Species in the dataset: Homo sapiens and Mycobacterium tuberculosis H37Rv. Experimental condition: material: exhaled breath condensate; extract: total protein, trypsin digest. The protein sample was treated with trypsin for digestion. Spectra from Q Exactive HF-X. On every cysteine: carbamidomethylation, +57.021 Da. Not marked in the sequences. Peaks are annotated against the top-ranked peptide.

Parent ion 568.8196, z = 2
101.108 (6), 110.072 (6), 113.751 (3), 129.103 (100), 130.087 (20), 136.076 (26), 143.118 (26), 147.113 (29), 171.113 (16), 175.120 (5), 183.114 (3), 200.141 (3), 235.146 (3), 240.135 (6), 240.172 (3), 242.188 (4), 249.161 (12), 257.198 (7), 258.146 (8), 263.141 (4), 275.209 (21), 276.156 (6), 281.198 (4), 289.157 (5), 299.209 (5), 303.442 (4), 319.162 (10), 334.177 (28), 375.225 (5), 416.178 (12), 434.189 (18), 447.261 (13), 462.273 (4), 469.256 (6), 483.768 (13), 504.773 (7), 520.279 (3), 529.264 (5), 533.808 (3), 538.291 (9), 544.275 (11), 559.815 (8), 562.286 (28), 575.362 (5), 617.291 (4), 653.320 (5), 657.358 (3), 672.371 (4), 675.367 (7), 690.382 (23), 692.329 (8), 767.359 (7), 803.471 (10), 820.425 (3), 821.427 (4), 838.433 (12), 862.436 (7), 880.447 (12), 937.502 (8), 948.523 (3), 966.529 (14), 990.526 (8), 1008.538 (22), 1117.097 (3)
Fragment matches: a1 = 101.108, y1-H2O = 129.103, y1-NH3 = 130.087, Imm-Y = 136.076, y1 = 147.113, b2-NH3 = 240.172, b2 = 257.198, y2-H2O = 258.146, y2 = 276.156, y3 = 375.225, y8 2+ = 504.773, y4-H2O = 520.279, y4 = 538.291, prec-H2O 2+ = 559.815, y5 = 653.320, y6 = 767.359, y7-H2O = 862.436, y7 = 880.447, b8 = 990.526, y8 = 1008.538
Potential peptides:
- KKINDYVEK [very high]
Mods: none | Calculated mass: 1135.6237 Da | Precursor mass error: +0.8 ppm | Matched intensity: 43% | Cleavages seen: 8 of 8 | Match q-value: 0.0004 | Protein's organism: Bos taurus | Order not shown by the fragments: none